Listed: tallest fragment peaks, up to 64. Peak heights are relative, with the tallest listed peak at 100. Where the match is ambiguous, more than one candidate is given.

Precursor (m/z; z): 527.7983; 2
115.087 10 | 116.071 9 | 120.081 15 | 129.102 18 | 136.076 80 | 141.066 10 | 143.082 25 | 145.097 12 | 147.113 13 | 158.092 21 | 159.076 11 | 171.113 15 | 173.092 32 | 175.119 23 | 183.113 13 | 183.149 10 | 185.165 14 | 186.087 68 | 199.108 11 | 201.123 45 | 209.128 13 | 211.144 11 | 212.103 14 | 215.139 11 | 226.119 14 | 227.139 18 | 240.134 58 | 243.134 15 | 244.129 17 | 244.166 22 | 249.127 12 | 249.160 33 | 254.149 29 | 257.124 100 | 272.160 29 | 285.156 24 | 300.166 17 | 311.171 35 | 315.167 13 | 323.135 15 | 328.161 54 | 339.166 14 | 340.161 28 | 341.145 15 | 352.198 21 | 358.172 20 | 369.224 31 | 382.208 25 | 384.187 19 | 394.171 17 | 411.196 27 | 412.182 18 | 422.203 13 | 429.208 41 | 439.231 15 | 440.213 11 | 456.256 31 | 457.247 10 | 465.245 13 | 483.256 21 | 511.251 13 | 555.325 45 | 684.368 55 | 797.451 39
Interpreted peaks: 175.119 (y1), 369.224 (y3), 456.256 (y4), 555.325 (y5), 684.368 (y6), 797.451 (y7), 159.076 (b2), 158.092 (y1-NH3), 352.198 (y3-NH3), 439.231 (y4-NH3), 141.066 (b2-H2O), 240.134 (b3-H2O)
Call: ASVLEVSPPR
Confidence in the match: firm
Also possible: nothing close
Chemical formula: C46H79N13O15 | Calculated mass: 1053.5819 Da | Precursor error: +0.2 ppm | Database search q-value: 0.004 | Observed mass: 1053.582 Da

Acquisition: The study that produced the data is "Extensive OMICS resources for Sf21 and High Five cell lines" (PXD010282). Species listed for the study: Spodoptera frugiperda and Trichoplusia ni. enzyme=trypsin. Multiply charged fragments may be listed at their singly charged m/z, since the data were charge-deconvoluted.